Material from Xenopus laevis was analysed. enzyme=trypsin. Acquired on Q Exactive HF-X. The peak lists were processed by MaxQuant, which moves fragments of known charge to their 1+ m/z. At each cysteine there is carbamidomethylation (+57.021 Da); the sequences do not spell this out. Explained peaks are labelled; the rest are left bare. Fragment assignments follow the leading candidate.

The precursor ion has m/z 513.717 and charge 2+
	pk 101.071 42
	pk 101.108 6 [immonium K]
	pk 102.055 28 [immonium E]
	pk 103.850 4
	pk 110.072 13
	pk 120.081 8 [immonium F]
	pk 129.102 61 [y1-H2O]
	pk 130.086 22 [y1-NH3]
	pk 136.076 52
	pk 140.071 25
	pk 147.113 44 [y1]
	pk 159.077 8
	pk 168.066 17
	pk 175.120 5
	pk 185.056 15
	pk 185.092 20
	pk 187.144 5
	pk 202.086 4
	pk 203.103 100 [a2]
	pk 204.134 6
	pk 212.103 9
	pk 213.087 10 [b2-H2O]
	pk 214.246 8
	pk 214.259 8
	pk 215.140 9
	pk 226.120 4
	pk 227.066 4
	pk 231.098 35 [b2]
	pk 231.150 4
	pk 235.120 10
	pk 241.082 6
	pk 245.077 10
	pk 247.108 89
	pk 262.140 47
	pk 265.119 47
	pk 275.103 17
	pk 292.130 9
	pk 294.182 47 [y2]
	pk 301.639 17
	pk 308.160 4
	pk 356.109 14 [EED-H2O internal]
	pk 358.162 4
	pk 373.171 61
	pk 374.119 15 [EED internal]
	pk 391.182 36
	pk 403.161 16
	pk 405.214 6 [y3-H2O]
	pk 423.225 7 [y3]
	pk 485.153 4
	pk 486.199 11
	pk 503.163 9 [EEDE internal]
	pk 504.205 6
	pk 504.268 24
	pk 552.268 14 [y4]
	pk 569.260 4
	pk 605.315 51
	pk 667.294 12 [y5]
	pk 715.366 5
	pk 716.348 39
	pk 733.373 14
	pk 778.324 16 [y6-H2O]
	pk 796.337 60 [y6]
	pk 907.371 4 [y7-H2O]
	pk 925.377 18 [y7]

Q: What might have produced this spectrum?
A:
#1 TEEDEEFK (99%)

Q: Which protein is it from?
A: Collagen alpha-1(XII) chain (col12a1.S, A0A8J1KTG3), residues 1604 to 1611; it is shared, with other genes numbering 1.

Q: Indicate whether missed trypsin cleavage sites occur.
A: No missed sites.